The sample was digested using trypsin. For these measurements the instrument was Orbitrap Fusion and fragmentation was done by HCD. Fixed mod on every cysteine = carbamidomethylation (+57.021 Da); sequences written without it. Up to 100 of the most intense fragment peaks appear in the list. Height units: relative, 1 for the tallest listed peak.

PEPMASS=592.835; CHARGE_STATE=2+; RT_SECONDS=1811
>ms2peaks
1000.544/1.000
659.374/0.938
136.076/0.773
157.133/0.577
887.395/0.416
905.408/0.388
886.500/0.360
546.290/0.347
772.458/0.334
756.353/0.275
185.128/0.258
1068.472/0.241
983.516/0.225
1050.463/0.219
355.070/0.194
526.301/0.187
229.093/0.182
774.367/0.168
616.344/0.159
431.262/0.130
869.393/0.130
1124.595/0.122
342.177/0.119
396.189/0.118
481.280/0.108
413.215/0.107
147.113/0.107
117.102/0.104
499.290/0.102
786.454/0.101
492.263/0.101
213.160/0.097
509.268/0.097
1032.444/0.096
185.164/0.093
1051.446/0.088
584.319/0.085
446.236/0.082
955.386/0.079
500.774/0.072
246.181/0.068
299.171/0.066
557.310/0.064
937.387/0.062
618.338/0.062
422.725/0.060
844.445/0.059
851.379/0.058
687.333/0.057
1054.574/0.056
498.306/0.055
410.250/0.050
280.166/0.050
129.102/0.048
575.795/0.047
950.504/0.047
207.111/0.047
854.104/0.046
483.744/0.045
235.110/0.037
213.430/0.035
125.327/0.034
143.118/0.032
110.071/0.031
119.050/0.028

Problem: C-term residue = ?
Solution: Lysine (K).

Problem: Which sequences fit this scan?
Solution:
1) AINNLLDNAVK, very high, 99%

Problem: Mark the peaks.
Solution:
129.102: y1-18
147.113: y1
157.133: a2
185.128: b2
229.093: internal NN
246.181: y2
299.171: b3
342.177: internal INN
396.189: b4-17
413.215: b4
431.262: y4
492.263: y9-17^2
498.306: a5
500.774: y9^2
509.268: b5-17
526.301: b5
546.290: y5
557.310: y10^2
584.319: precursor-17^2
659.374: y6
772.458: y7
886.500: y8
983.516: y9-17
1000.544: y9

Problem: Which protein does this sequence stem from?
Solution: histidine kinase (mprB, A0A0D8FXP7), residues 356 to 366.

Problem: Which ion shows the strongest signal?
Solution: The peak at m/z 1000.544 is y9: the last 9 residues (NNLLDNAVK), charge 1+.

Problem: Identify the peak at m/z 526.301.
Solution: m/z 526.301 is identified as b5, representing the first 5 residues (AINNL), charge 1+.

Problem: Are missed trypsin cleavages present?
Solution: No missed cleavages.